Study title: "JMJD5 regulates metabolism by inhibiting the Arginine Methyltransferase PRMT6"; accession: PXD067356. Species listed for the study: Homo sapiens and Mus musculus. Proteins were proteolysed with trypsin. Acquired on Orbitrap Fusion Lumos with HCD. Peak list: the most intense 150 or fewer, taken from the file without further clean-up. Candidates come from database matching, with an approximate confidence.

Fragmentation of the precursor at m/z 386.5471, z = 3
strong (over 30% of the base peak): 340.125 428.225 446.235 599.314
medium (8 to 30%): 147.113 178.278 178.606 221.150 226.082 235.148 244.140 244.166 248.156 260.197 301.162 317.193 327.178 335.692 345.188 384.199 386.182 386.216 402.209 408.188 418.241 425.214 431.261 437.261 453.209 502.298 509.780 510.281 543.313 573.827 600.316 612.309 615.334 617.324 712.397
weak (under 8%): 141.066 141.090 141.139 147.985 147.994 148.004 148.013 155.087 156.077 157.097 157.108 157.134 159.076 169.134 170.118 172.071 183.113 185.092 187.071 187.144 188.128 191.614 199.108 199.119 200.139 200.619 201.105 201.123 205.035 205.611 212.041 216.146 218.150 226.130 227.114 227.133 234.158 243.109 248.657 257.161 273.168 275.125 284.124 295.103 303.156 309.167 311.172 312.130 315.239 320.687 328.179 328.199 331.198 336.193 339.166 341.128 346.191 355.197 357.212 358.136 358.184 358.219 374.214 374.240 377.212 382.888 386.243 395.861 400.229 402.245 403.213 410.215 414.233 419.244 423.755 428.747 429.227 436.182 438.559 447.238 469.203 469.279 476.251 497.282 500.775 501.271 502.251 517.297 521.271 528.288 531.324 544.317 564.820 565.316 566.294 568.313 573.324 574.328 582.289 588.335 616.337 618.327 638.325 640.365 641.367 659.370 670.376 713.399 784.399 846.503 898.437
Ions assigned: none made
Possible identities: none found
Precursor neutral mass: 1156.619 Da